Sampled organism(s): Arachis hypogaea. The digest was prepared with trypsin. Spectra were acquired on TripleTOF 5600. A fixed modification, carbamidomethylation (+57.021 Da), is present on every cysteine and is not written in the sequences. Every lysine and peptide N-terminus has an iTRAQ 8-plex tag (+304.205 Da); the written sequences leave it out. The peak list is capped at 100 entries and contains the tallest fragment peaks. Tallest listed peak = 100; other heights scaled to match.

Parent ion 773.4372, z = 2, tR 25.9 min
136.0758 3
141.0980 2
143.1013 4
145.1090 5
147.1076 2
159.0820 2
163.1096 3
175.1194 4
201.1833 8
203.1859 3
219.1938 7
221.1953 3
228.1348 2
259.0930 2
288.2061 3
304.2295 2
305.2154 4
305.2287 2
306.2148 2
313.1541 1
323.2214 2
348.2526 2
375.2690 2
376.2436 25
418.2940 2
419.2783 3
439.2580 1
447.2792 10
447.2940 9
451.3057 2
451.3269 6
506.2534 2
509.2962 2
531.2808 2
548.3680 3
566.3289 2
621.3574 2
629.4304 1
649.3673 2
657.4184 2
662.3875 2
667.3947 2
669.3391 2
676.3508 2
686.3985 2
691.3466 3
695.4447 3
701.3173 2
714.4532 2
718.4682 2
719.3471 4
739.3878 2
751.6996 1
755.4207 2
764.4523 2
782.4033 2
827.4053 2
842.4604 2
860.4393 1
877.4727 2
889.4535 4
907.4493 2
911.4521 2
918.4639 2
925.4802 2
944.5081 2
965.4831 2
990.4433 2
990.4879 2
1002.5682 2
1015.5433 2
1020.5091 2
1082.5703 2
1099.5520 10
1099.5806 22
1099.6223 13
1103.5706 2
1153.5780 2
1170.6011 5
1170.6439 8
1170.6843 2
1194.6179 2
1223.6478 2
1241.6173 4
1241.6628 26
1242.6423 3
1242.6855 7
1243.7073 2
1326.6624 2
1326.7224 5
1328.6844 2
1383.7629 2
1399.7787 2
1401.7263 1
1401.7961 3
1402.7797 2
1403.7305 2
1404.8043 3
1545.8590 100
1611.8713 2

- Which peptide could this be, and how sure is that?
  - AAPLGLGMGGLER: 99%

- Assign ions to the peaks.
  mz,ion
175.1194,y1
348.2526,a1
376.2436,b1
447.2940,b2
531.2808,y5
629.4304,a4
657.4184,b4
714.4532,b5
719.3471,y7
889.4535,y9
1082.5703,y11-NH3
1099.5806,y11
1170.6439,y12
1545.8590,prec